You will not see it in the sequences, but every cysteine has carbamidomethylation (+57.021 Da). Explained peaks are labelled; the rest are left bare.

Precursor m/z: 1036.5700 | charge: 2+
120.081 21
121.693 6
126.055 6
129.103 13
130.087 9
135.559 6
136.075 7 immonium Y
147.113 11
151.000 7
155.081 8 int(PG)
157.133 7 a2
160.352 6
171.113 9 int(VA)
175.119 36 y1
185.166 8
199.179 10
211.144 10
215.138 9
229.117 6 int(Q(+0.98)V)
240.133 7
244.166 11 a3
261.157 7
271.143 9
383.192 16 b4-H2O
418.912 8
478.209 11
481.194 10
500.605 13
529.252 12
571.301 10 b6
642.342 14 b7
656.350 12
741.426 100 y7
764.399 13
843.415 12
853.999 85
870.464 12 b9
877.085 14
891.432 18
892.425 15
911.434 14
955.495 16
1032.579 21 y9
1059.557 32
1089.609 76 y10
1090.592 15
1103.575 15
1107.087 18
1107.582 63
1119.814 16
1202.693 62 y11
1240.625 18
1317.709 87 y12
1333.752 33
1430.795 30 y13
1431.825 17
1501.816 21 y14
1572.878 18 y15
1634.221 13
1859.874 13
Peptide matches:
* IASQ(+0.98)VAALDLGYKPGVEAIR - 0.90
Intensity explained: 46%
Backbone bonds with an ion: 9 of 19
Order taken from the database: I1-V5, Y12-K13, P14-I19

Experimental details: This one is from Homo sapiens. Sample conditions: run type: fraction series; strain: HEK293; material: cells; dose: 250 µg peptide; fraction: 05. Proteins were cut into peptides with trypsin. The fragmentation method was HCD.